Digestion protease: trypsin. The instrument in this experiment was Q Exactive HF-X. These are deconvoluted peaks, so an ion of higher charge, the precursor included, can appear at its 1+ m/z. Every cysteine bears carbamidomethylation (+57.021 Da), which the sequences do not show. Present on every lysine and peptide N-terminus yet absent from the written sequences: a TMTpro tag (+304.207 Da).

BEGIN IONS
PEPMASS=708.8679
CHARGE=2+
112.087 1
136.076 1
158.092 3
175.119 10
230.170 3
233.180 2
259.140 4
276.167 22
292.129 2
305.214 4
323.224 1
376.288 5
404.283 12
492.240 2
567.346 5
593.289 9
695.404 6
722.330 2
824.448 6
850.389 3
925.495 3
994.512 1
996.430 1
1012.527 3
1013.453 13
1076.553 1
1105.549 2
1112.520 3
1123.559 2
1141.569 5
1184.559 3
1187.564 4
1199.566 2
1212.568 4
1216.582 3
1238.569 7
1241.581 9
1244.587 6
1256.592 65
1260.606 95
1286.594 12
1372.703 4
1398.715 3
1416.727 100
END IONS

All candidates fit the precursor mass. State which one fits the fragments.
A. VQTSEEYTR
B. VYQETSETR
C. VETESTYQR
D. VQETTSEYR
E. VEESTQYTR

B = VYQETSETR.

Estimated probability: 99%
Annotated peaks: 1416.727 [p], 276.167 [y2], 1013.453 [y8], 404.283 [b1], 175.119 [y1], 593.289 [y5], 824.448 [b4], 695.404 [b3], 376.288 [a1], 1141.569 [b7], 567.346 [b2], 305.214 [tag ion], 259.140 [y2-17], 158.092 [y1-17], 850.389 [y7], 925.495 [b5], 1012.527 [b6], 722.330 [y6], 492.240 [y4], 1123.559 [b7-18], 136.076 [immonium Y], 994.512 [b6-18], 112.087 [immonium R-17], 996.430 [y8-17]